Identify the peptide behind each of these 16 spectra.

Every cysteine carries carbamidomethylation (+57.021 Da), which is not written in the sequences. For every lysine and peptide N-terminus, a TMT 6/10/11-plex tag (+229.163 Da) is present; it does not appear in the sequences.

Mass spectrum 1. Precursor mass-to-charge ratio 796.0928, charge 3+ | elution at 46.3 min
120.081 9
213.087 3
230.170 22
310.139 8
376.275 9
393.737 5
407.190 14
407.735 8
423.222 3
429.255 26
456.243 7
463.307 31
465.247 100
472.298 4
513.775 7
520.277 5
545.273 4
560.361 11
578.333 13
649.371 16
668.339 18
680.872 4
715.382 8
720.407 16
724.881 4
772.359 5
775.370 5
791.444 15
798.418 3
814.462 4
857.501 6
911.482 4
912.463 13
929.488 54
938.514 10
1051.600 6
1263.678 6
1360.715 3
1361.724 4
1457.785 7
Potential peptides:
1. IERGEDPPPDIFAAADSK (prob. 0.99)
Fragment ions: 120.081 [imm(F)], 213.087 [int DP], 230.170 [whole tag], 310.139 [int DPP], 376.275 [y_1], 407.190 [int DPPP], 407.735 [b_5(2+)], 423.222 [int PPDI], 456.243 [b_6-H2O(2+)], 463.307 [y_2], 465.247 [b_6(2+)], 472.298 [b_2], 513.775 [b_7(2+)], 520.277 [int PPPDI], 578.333 [y_3], 649.371 [y_4], 668.339 [b_10(2+)], 680.872 [y_11(2+)], 720.407 [y_5], 724.881 [b_11(2+)], 791.444 [y_6], 798.418 [b_12(2+)], 814.462 [b_5], 911.482 [b_6-H2O], 912.463 [b_6-NH3], 929.488 [b_6], 938.514 [y_7], 1051.600 [y_8], 1263.678 [y_10], 1457.785 [y_12]

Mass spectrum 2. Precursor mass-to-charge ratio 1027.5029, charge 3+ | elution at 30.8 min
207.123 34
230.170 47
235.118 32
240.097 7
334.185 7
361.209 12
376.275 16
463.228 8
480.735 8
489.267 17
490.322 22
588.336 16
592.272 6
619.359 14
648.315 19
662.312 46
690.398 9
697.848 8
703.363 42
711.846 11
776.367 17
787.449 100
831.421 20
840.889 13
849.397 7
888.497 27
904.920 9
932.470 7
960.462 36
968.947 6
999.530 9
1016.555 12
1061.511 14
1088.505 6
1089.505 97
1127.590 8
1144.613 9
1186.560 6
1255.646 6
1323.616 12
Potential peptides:
1. MQVDQEEPHVEEQQQQTPAENK (prob. 0.99)
Fragment ions: 207.123 [int PH-CO], 230.170 [whole tag], 235.118 [int PH], 334.185 [int PHV], 361.209 [b_1], 376.275 [y_1], 463.228 [int EPHV], 489.267 [b_2], 490.322 [y_2], 588.336 [b_3], 592.272 [int PHVEE], 619.359 [y_3], 662.312 [b_9(2+)], 690.398 [y_4], 703.363 [b_4], 711.846 [b_10(2+)], 776.367 [b_11(2+)], 787.449 [y_5], 831.421 [b_5], 840.889 [b_12(2+)], 888.497 [y_6], 904.920 [b_13(2+)], 932.470 [a_6], 960.462 [b_6], 968.947 [b_14(2+)], 999.530 [y_7-NH3], 1016.555 [y_7], 1061.511 [a_7], 1089.505 [b_7], 1127.590 [y_8-NH3], 1144.613 [y_8], 1186.560 [b_8], 1255.646 [y_9-NH3], 1323.616 [b_9]

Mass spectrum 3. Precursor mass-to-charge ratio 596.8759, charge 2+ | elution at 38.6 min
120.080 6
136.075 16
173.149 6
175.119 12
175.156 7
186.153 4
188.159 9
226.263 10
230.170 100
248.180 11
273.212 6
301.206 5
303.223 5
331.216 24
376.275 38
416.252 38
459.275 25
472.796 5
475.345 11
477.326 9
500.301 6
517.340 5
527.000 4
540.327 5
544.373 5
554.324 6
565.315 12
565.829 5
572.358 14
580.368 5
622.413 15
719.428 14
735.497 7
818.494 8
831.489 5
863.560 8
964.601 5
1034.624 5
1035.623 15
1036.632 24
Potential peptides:
1. AAQLGFK (prob. 0.90)
Fragment ions: 120.080 [imm(F)], 230.170 [whole tag], 273.212 [a_1], 301.206 [b_1], 376.275 [y_1], 500.301 [b_3], 580.368 [y_3]

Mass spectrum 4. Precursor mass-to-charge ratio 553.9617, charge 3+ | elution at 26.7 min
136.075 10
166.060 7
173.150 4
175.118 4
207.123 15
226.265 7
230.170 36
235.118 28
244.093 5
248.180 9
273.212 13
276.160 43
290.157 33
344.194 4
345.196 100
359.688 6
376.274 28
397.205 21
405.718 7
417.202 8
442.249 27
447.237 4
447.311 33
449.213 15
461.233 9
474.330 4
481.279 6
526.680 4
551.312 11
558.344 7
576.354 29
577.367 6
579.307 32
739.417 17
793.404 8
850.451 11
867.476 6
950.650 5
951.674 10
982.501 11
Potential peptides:
1. DPHVDQYEAK (prob. 0.99)
Fragment ions: 136.075 [imm(Y)], 207.123 [int PH-CO], 230.170 [whole tag], 235.118 [int PH], 244.093 [int DQ], 290.157 [b_3(2+)], 345.196 [b_1], 376.274 [y_1], 397.205 [b_5(2+)], 442.249 [b_2], 447.311 [y_2], 449.213 [int PHVD], 461.233 [b_6(2+)], 551.312 [a_3], 558.344 [y_3-H2O], 576.354 [y_3], 579.307 [b_3], 739.417 [y_4], 793.404 [b_5], 850.451 [y_5-NH3], 867.476 [y_5], 982.501 [y_6]

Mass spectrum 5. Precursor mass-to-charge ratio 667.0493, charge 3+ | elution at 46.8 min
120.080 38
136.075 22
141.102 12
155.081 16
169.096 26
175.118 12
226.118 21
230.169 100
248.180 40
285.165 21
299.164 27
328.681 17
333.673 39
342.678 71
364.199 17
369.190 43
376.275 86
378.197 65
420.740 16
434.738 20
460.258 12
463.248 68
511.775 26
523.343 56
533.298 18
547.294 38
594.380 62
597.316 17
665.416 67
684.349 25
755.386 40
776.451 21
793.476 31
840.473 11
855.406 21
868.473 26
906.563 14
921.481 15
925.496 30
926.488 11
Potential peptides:
1. ETHSALGPALQAAFK (prob. 0.99)
Fragment ions: 120.080 [imm(F)], 141.102 [int PA-CO], 155.081 [int GP], 169.096 [int PA], 226.118 [int GPA], 230.169 [whole tag], 299.164 [b_3(2+)], 333.673 [b_4-H2O(2+)], 342.678 [b_4(2+)], 369.190 [b_5-H2O(2+)], 376.275 [y_1], 378.197 [b_5(2+)], 434.738 [b_6(2+)], 460.258 [b_2], 463.248 [b_7(2+)], 511.775 [b_8(2+)], 523.343 [y_2], 547.294 [b_9(2+)], 594.380 [y_3], 597.316 [b_3], 665.416 [y_4], 684.349 [b_4], 755.386 [b_5], 776.451 [y_5-NH3], 793.476 [y_5], 840.473 [a_6], 868.473 [b_6], 906.563 [y_6], 925.496 [b_7]

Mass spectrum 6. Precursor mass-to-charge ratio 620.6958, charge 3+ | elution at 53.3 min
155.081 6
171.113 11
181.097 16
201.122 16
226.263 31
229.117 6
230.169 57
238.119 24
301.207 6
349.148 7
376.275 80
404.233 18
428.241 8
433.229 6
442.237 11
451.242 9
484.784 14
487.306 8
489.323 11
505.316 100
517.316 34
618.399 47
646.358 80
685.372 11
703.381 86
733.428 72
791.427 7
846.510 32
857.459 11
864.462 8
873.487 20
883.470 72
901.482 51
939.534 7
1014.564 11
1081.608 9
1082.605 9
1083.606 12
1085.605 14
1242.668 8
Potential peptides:
1. SSLEGPTILDIEK (prob. 0.99)
Fragment ions: 155.081 [int GP], 201.122 [int SL], 229.117 [int LD], 230.169 [whole tag], 376.275 [y_1], 404.233 [b_2], 487.306 [y_2-H2O], 489.323 [a_3], 505.316 [y_2], 517.316 [b_3], 618.399 [y_3], 646.358 [b_4], 685.372 [b_5-H2O], 703.381 [b_5], 733.428 [y_4], 846.510 [y_5], 873.487 [a_7], 883.470 [b_7-H2O], 901.482 [b_7], 1014.564 [b_8], 1242.668 [b_10]

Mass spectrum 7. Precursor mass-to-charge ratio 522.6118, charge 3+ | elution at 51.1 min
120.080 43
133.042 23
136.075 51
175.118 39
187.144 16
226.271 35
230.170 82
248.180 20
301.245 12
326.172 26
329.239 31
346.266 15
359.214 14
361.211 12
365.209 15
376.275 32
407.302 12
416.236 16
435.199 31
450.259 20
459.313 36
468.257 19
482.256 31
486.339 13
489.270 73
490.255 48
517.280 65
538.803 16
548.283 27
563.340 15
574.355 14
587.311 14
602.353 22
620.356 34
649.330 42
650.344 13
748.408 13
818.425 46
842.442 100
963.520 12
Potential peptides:
1. VCLTDVTIMER (prob. 0.99)
Fragment ions: 133.042 [imm(C(cam))], 175.118 [y_1], 230.170 [whole tag], 301.245 [a_1], 329.239 [b_1], 435.199 [y_3], 489.270 [b_2], 548.283 [y_4], 574.355 [a_3], 602.353 [b_3], 649.330 [y_5], 748.408 [y_6], 818.425 [b_5]

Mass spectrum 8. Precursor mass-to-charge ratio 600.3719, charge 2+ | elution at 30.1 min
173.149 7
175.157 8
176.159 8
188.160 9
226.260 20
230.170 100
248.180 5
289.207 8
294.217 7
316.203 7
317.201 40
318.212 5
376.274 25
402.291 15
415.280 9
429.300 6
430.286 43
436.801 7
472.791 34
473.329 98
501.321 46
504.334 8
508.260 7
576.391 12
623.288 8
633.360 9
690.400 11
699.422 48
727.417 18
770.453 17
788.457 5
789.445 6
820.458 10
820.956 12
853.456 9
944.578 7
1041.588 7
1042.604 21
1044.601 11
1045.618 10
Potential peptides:
1. SLAPEPK (prob. 0.95)
Fragment ions: 230.170 [whole tag], 289.207 [a_1], 317.201 [b_1], 376.274 [y_1], 402.291 [a_2], 430.286 [b_2], 473.329 [y_2], 501.321 [b_3], 699.422 [y_4], 727.417 [b_5], 770.453 [y_5]

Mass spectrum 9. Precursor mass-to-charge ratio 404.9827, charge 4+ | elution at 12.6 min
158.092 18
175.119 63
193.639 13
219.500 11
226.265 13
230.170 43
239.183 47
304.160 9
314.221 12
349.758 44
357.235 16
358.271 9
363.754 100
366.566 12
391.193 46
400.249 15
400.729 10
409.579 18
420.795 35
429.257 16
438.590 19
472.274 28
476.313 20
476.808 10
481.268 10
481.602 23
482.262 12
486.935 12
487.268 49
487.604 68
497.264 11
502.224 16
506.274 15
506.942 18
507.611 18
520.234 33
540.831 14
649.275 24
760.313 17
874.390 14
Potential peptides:
1. RKPQEESER (prob. 0.99)
Fragment ions: 158.092 [y_1-NH3], 175.119 [y_1], 193.639 [b_1(2+)], 230.170 [whole tag], 304.160 [y_2], 358.271 [a_1], 363.754 [b_2-NH3(2+)], 366.566 [b_5(3+)], 391.193 [y_3], 400.729 [prec-NH3(4+)], 409.579 [b_6(3+)], 420.795 [b_3(2+)], 438.590 [b_7(3+)], 476.313 [b_4-NH3(2+)], 481.602 [b_8(3+)], 502.224 [y_4-H2O], 520.234 [y_4], 540.831 [b_5-NH3(2+)], 649.275 [y_5], 760.313 [y_6-NH3], 874.390 [y_7]

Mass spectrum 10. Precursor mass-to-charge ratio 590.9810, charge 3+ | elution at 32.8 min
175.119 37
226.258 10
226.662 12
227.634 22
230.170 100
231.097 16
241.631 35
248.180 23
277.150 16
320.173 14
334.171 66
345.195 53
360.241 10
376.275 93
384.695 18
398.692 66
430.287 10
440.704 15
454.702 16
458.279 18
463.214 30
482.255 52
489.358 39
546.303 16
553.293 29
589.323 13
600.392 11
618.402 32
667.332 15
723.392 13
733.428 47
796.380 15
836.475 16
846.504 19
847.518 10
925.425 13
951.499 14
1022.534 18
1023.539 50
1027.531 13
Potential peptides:
1. DHANEELDELK (prob. 0.99)
Fragment ions: 230.170 [whole tag], 241.631 [b_2(2+)], 277.150 [b_3(2+)], 334.171 [b_4(2+)], 345.195 [b_1], 376.275 [y_1], 398.692 [b_5(2+)], 454.702 [b_6-NH3(2+)], 463.214 [b_6(2+)], 482.255 [b_2], 489.358 [y_2], 553.293 [b_3], 600.392 [y_3-H2O], 618.402 [y_3], 667.332 [b_4], 733.428 [y_4], 796.380 [b_5], 846.504 [y_5], 925.425 [b_6]

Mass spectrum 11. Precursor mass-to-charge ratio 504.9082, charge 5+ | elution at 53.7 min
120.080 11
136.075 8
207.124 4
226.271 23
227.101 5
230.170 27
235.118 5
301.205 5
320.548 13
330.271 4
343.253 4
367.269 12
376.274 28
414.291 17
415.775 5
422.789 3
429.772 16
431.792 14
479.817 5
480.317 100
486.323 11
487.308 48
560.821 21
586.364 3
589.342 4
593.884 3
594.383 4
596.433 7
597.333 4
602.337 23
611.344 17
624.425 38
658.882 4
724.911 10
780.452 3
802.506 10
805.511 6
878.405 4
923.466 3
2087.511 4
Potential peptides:
1. ALPLPHFDTINLPEKK (prob. 0.99)
Fragment ions: 120.080 [imm(F)], 207.124 [int PH-CO], 227.101 [int PE], 230.170 [whole tag], 235.118 [int PH], 301.205 [b_1], 320.548 [y_4(3+)], 367.269 [y_2(2+)], 376.274 [y_1], 414.291 [b_2], 422.789 [y_3-H2O(2+)], 429.772 [b_6(2+)], 431.792 [y_3(2+)], 480.317 [y_4(2+)], 487.308 [int EK], 560.821 [b_8(2+)], 593.884 [y_6(2+)], 594.383 [y_6(2+) iso1], 596.433 [a_4], 602.337 [b_9-H2O(2+)], 611.344 [b_9(2+)], 624.425 [b_4], 658.882 [b_10-H2O(2+)], 724.911 [b_11(2+)]

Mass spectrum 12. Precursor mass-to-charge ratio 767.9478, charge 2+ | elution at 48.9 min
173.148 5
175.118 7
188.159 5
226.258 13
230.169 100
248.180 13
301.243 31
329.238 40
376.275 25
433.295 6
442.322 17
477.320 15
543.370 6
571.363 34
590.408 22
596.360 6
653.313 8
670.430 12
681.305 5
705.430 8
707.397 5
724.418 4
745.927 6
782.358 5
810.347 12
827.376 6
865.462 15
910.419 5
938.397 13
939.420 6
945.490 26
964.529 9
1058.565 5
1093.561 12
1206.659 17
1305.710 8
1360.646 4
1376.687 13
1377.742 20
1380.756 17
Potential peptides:
1. VIEVCDLTK (prob. 0.99)
Fragment ions: 230.169 [whole tag], 301.243 [a_1], 329.238 [b_1], 376.275 [y_1], 442.322 [b_2], 477.320 [y_2], 543.370 [a_3], 571.363 [b_3], 590.408 [y_3], 670.430 [b_4], 705.430 [y_4], 865.462 [y_5], 945.490 [b_6], 964.529 [y_6], 1058.565 [b_7], 1093.561 [y_7], 1206.659 [y_8]

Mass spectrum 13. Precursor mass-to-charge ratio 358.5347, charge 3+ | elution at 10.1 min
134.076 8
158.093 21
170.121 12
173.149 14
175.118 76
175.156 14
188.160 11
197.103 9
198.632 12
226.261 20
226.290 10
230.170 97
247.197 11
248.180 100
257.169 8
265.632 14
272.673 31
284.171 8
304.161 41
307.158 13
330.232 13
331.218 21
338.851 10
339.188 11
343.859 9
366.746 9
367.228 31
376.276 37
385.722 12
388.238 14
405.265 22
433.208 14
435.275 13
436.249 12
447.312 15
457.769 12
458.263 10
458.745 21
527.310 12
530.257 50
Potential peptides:
1. TGRPEER (prob. 0.99)
Fragment ions: 158.093 [y_1-NH3], 175.118 [y_1], 230.170 [whole tag], 265.632 [y_4(2+)], 272.673 [b_3(2+)], 304.161 [y_2], 331.218 [b_1], 385.722 [b_5(2+)], 388.238 [b_2], 433.208 [y_3], 527.310 [b_3-NH3], 530.257 [y_4]

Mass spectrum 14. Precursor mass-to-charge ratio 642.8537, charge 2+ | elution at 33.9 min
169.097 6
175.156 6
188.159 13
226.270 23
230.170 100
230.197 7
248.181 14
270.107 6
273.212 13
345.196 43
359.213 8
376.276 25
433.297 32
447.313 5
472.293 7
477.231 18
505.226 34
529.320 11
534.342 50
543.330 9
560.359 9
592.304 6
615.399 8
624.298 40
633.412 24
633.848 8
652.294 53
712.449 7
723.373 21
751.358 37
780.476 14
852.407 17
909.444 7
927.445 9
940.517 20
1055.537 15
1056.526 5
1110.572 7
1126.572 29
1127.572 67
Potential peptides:
1. DCFVTGK (prob. 0.99)
Fragment ions: 230.170 [whole tag], 345.196 [b_1], 376.276 [y_1], 433.297 [y_2], 477.231 [a_2], 505.226 [b_2], 534.342 [y_3], 615.399 [y_4-H2O], 624.298 [a_3], 633.412 [y_4], 633.848 [prec-H2O(2+)], 652.294 [b_3], 751.358 [b_4], 780.476 [y_5], 852.407 [b_5], 909.444 [b_6], 940.517 [y_6]

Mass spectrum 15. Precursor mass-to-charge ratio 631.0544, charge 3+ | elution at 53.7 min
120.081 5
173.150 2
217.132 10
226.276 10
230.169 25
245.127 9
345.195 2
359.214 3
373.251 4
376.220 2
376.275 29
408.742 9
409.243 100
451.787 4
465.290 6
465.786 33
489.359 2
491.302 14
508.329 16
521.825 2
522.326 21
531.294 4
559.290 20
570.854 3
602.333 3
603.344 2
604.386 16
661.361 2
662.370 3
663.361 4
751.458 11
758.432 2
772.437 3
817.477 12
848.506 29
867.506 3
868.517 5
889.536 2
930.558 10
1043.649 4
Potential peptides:
1. DKDIIPFIDK (prob. 0.99)
Fragment ions: 120.081 [imm(F)], 217.132 [int PF-CO], 230.169 [whole tag], 245.127 [int PF], 345.195 [b_1], 376.275 [y_1], 409.243 [b_3(2+)], 465.786 [b_4(2+)], 491.302 [y_2], 522.326 [b_5(2+)], 570.854 [b_6(2+)], 604.386 [y_3], 751.458 [y_4], 817.477 [b_3], 848.506 [y_5], 930.558 [b_4], 1043.649 [b_5]

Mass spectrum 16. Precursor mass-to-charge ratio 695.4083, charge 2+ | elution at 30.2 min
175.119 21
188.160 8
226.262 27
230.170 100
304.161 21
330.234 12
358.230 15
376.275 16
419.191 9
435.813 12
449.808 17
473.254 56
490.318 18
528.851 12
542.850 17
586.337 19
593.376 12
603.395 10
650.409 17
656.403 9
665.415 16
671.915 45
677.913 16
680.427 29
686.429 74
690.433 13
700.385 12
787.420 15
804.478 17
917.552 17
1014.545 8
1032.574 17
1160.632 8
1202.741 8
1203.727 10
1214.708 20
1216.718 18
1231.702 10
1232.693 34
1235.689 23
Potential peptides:
1. QDINSLNK (prob. 0.99)
Fragment ions: 230.170 [whole tag], 330.234 [a_1], 358.230 [b_1], 376.275 [y_1], 473.254 [b_2], 490.318 [y_2], 586.337 [b_3], 603.395 [y_3], 690.433 [y_4], 700.385 [b_4], 787.420 [b_5], 804.478 [y_5], 917.552 [y_6], 1014.545 [b_7], 1032.574 [y_7]

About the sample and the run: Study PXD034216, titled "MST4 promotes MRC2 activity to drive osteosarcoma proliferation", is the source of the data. This one is from Homo sapiens. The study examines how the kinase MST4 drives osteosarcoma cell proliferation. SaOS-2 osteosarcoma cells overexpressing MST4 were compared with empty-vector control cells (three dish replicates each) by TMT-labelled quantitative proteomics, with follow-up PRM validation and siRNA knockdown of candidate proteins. Experimental condition: strain: SaOS-2; material: osteosarcoma cells; tmt mix: MST4 overexpression and empty vector control, three replicates each. Proteolytic enzyme: trypsin. Instrument and fragmentation method: Orbitrap Fusion, HCD.